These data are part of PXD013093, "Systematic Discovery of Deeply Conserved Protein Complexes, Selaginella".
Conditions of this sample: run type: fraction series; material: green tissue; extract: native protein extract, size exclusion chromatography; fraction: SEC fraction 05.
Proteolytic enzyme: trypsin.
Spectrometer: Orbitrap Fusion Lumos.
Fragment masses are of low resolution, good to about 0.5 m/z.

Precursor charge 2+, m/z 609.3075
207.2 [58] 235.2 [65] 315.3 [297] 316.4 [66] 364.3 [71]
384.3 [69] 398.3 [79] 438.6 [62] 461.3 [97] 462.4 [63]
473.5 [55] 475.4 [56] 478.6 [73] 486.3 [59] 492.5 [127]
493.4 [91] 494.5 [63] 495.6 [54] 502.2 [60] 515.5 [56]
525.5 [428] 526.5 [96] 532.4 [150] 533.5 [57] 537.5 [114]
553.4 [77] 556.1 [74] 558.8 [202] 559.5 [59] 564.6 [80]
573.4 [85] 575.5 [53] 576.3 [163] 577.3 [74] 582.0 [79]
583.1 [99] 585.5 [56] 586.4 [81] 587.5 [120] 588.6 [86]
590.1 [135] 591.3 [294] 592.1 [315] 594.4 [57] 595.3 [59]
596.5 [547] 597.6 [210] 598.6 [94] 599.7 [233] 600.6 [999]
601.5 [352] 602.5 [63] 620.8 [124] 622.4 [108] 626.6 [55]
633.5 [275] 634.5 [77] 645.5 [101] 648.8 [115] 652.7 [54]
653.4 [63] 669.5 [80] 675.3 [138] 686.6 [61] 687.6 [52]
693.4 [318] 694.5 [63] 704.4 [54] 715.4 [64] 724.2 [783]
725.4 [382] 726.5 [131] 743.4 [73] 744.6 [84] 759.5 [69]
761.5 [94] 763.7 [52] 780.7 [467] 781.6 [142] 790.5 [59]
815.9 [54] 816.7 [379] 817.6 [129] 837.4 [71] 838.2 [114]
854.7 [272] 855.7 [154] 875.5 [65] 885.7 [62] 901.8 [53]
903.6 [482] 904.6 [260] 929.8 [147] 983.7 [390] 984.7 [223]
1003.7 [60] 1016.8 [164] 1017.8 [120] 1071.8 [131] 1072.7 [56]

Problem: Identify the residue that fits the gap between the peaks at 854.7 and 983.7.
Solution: The distance between the peaks is 129.0, which fits the residue mass of glutamate (E), 129.0.

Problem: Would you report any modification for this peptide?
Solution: No modifications to list.

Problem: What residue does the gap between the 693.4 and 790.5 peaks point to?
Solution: Taking the difference yields 97.1, in agreement with proline (P), residue mass 97.1.

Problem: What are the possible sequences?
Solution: {"SFEEEAPLPAK": 0.99}

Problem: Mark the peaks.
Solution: 315.3: y3+ | 525.5: y5+ | 596.5: y6+ | 854.7: y8+ | 983.7: y9+ | 492.5: y9++ | 235.2: b2+ | 364.3: b3+ | 493.4: b4+ | 622.4: b5+ | 693.4: b6+ | 790.5: b7+ | 903.6: b8+ | 1071.8: b10+ | 475.4: b4-H2O+ | 675.3: b6-H2O+ | 207.2: a2+ | 594.4: a5+ | 875.5: a8+ | 600.6: precursor-H2O++ | 526.5: y5+ isotope | 597.6: y6+ isotope | 694.5: b6+ isotope | 855.7: y8+ isotope | 904.6: b8+ isotope | 984.7: y9+ isotope | 1072.7: b10+ isotope

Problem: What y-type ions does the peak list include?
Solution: y3, y5, y6, y8 and y9.